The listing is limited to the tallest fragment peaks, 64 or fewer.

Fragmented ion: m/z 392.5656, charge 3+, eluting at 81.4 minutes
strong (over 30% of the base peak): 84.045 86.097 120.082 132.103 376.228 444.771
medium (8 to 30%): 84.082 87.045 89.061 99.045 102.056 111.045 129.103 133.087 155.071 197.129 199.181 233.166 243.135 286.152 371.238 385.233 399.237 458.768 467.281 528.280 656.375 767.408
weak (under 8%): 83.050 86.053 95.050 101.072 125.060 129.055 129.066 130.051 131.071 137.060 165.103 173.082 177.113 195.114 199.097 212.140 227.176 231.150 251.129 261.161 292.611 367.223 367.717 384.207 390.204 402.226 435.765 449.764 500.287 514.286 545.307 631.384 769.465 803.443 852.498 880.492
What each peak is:
132.103  y1 +L
286.152  b2 +RE
399.237  b3 +L
528.280  b4 +E
656.375  b5 +K
769.465  b6 +L
385.233  b6++
458.768  b7++ +F
243.135  y2-NH3
390.204  y3-NH3
631.384  y5-NH3
376.228  b6-H2O++
449.764  b7-H2O++
514.286  b8-NH3++
371.238  a3
500.287  a4
233.166  internal LF-CO
261.161  internal LF
84.045  imm(E-H2O)
84.082  imm(K-NH3)
86.097  imm(L/I)
101.072  imm(Q)
102.056  imm(E)
120.082  imm(F)
Peptide: RELEKLFQL
Confidence: secure, 99%
Modifications: none
Formula: C54H90N14O15
Theoretical neutral mass: 1174.6710 Da
Backbone bonds with an ion: 7 of 8
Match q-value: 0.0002
Observed mass: 1174.675 Da

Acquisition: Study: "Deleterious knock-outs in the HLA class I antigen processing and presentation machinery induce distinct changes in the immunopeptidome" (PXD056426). The analysed material came from Homo sapiens. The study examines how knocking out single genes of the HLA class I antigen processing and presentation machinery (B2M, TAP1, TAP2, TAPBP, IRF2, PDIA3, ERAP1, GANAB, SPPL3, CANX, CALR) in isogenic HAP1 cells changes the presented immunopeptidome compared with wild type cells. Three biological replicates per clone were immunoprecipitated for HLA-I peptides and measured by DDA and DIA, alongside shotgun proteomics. Conditions of this sample: strain: HAP1; material: cultured cells; extract: HLA class I immunopeptides (W6/32 immunoprecipitation). Which protease was used? None; the peptides were measured undigested. Fragmentation by HCD; spectra measured on Q Exactive HF.